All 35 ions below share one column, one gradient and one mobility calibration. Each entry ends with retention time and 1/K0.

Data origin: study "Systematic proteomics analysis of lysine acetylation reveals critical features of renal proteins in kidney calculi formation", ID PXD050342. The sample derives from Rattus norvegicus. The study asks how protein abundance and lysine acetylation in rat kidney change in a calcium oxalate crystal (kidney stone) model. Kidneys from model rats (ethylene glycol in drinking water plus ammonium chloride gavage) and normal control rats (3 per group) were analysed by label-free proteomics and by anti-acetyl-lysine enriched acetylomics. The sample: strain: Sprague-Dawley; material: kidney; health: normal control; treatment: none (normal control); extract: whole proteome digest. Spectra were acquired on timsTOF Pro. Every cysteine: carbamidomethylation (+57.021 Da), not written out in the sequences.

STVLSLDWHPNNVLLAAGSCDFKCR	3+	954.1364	74.4	1.225
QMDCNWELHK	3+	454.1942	24.5	0.765
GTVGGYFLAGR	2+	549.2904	45.0	0.902
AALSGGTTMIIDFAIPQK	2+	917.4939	75.3	1.181
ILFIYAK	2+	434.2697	55.6	0.814
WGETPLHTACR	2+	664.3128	21.9	0.985
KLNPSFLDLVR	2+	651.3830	61.9	1.009
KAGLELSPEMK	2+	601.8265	27.1	0.960
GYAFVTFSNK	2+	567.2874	49.1	0.900
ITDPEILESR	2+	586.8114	36.0	0.919
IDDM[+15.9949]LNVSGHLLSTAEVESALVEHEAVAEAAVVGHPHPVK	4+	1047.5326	79.1	1.284
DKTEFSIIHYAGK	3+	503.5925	38.4	0.844
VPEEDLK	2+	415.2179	11.7	0.787
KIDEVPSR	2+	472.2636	8.9	0.828
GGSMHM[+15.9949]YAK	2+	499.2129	7.4	0.860
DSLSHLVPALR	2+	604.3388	53.9	0.933
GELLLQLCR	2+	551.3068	56.8	0.915
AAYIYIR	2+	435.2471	34.9	0.823
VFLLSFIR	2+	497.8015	81.6	0.875
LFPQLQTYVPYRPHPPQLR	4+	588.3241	63.3	0.862
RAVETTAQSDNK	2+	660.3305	6.3	0.961
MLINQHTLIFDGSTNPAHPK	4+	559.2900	48.9	0.909
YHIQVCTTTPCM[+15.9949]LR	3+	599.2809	34.9	0.864
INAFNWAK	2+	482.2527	45.5	0.834
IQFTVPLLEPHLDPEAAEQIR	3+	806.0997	79.3	0.971
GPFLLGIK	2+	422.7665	60.7	0.801
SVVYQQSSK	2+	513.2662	8.8	0.859
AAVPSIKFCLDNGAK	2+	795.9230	49.6	1.078
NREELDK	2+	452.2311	6.4	0.816
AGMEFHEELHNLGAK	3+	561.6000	33.3	0.852
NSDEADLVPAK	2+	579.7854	20.9	0.908
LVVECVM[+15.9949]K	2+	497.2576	21.0	0.840
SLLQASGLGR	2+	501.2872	38.1	0.863
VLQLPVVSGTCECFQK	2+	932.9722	64.6	1.159
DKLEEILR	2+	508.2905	35.8	0.842